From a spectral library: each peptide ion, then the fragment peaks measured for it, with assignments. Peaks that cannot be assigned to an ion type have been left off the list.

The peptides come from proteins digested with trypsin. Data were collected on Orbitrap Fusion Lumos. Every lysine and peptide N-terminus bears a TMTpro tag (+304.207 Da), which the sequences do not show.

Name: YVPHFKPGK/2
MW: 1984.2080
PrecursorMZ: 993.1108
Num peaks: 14
305.2163 14 tag ion
440.2814 20 a1
468.2783 72 b1
539.3517 18 a2
567.3473 95 b2
605.3956 100 y3
709.9415 58 y7^2
801.4582 27 b4
814.4887 54 int. PHFK
920.5319 19 a5
948.5223 15 b5
1037.6943 40 y4
1380.8315 26 b6
1418.8749 90 y7
ID confidence: very high

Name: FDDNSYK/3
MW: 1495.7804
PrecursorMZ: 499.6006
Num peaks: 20
120.0806 4 immonium F
136.0754 35 immonium Y
230.0768 1 int. DN
231.0607 2 int. DD
305.2138 13 tag ion
307.6951 2 y2^2
424.2882 5 a1
451.3199 100 y1
452.2827 22 b1
567.3094 25 b2
614.3832 22 y2
682.3369 45 b3
701.4122 5 y3
768.3823 4 a4
778.3674 2 b4-H2O
779.3533 1 b4-NH3
796.3790 20 b4
855.4152 5 a5
865.4008 11 b5-H2O
883.4097 8 b5
ID confidence: very high

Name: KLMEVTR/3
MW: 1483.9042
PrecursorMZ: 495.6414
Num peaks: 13
175.1186 62 y1
259.1399 16 y2-NH3
276.1656 7 y2
305.2147 22 tag ion
358.2092 3 y3-NH3
369.2613 14 b1^2
375.2345 44 y3
425.8033 25 b2^2
491.3244 29 b3^2
504.2764 13 y4
555.8453 100 b4^2
605.3782 29 b5^2
748.4018 29 y6
ID confidence: very high

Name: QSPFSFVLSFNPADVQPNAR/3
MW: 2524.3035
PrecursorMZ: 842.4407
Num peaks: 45
120.0804 58 immonium F
175.1184 6 y1
201.1229 3 int. LS
207.1122 7 int. FS-CO
212.1025 4 int. NP
235.1071 7 int. FS
262.1178 4 int. FN
284.1233 14 int. PAD
349.1496 4 int. SFN
383.1910 5 int. PADV
398.1660 4 int. NPAD
433.2721 22 b1
440.2237 15 y4-NH3
457.2504 48 y4
484.2502 10 y9^2
502.2939 9 b2-H2O
511.2495 8 int. PADVQ
520.3040 51 b2
568.2818 5 y5-NH3
585.3088 20 y5
684.3766 44 y6
736.4324 5 a4
764.4254 25 b4
799.4034 22 y7
823.4597 3 a5
833.4456 65 b5-H2O
851.4558 44 b5
870.4391 14 y8
950.4703 6 y9-NH3
967.4924 100 y9
970.5294 10 a6
980.5137 12 b6-H2O
998.5242 58 b6
1064.5098 6 y10-NH3
1081.5349 34 y10
1097.5922 32 b7
1210.6765 10 b8
1228.6019 14 y11
1279.6981 7 b9-H2O
1298.6106 3 y12-NH3
1315.6340 19 y12
1411.6946 3 y13-NH3
1412.6952 3 y13-NH3 iso1
1428.7202 11 y13
1429.7227 11 y13 iso1
ID confidence: very high